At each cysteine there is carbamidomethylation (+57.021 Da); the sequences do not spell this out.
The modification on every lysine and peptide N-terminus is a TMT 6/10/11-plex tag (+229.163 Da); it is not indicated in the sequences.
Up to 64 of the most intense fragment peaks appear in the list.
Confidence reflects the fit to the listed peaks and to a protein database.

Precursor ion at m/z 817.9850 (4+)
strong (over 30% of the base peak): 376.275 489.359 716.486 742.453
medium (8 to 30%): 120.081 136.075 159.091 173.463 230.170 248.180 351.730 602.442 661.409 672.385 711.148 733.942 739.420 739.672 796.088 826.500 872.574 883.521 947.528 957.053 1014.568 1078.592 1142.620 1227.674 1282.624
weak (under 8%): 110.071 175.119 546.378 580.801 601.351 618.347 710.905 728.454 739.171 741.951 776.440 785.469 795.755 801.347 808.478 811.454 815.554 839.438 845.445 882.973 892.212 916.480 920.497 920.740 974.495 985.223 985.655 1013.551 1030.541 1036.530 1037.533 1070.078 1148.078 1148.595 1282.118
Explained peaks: [(120.081, "immonium F"), (230.170, "intact tag"), (376.275, "y(1)"), (489.359, "y(2)"), (601.351, "b(4)"), (602.442, "y(3)"), (672.385, "b(5)"), (716.486, "y(4)"), (733.942, "b(10)-NH3^2+"), (742.453, "b(10)^2+"), (785.469, "b(6)"), (815.554, "y(5)"), (826.500, "b(12)^2+"), (872.574, "y(6)"), (883.521, "b(13)^2+"), (957.053, "b(14)^2+"), (985.655, "y(7)"), (1013.551, "b(8)"), (1014.568, "b(15)^2+"), (1070.078, "b(16)-NH3^2+"), (1078.592, "b(16)^2+"), (1142.620, "b(17)^2+"), (1227.674, "b(19)^2+")]
Best hit: ASVNALNNLKPANFDQQLGVNIIK
Match probability: 90%
Next best: none
Modifications: only the fixed ones | Formula: C138[13C]12H249N36[15N]3O41 | Calculated monoisotopic mass: 3267.8912 Da | Error: +6.0 ppm | Share of listed intensity explained: 57% | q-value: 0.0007 | Protein match: Mitochondrial heat shock protein 60-like protein (CTHT_0006080, G0RYB3) | Protein positions: 449-472 | Taxon: Chaetomium thermophilum | Precursor neutral mass: 3267.911 Da

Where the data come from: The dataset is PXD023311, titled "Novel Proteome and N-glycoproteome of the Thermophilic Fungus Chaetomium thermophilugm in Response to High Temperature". The sample derives from Thermochaetoides thermophila. Sample conditions: strain: CGMCC 3.17990; material: mycelium; medium: CCM medium; time: 3 days growth; temperature: 30, 50 and 55 °C mixed in one TMT set; fraction: 8. Proteolysis was carried out with trypsin. Spectra were acquired by HCD fragmentation; the instrument was Q Exactive Plus.